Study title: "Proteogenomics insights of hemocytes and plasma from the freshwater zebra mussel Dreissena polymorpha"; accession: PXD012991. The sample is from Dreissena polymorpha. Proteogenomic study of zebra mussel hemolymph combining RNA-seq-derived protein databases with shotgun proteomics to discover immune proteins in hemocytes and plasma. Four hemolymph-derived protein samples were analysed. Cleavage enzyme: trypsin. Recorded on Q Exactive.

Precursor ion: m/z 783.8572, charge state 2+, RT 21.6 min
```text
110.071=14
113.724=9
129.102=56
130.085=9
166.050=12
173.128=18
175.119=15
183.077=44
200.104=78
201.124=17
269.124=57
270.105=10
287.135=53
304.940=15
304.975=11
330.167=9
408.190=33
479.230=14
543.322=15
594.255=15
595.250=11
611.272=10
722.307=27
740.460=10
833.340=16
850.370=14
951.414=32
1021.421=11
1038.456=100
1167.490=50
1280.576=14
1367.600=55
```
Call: AQSLESTQQDAC(cam)TK - 99%
Calculated mass: 1565.6992 Da; Share of listed intensity explained: 86%; Bond coverage: 10 of 13; Protein match: Kinesin-like protein (DPMN_149554, A0A9D4FG70); Protein positions: 623-636; Protein's organism: Dreissena polymorpha; Order not shown by the fragments: A1-Q2, C12-K14
Identified fragments: y9 at 1038.456; b2 at 200.104; b3-H2O at 269.124; y1-H2O at 129.102; y12 at 1367.600; b3 at 287.135; y10 at 1167.490; b2-NH3 at 183.077; y3 at 408.190; y8 at 951.414; y6 at 722.307; internal SL-CO at 173.128; internal SL at 201.124; y7-NH3 at 833.340; y5 at 594.255; y4 at 479.230; y7 at 850.370; y11 at 1280.576; y9-NH3 at 1021.421; b3-NH3 at 270.105; internal SLE at 330.167; y1-NH3 at 130.085